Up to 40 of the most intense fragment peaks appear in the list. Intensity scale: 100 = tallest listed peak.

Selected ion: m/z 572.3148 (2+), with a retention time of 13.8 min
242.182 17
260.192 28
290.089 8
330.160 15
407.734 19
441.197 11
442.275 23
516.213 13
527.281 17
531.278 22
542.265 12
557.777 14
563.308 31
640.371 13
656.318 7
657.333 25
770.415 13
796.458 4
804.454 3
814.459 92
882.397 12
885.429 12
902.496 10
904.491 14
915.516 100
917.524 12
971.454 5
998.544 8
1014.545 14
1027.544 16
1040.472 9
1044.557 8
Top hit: VETPEKAEIK (confidence 90%)
PTMs: none
Elemental formula: C50H86N12O18
Matched intensity: 52%
Backbone bonds with an ion: 4 of 9
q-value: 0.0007
Peak identities:
915.516,y8
814.459,y7
563.308,precursor-H2O^2
260.192,y2
407.734,y7^2
1027.544,y9-NH3
330.160,b3
1044.557,y9
796.458,y7-H2O

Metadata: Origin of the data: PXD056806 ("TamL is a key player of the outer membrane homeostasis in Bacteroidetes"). Taxonomy: Flavobacterium johnsoniae. Sample conditions: medium: CYE medium. Protease: trypsin. Note that the instrument was timsTOF Pro.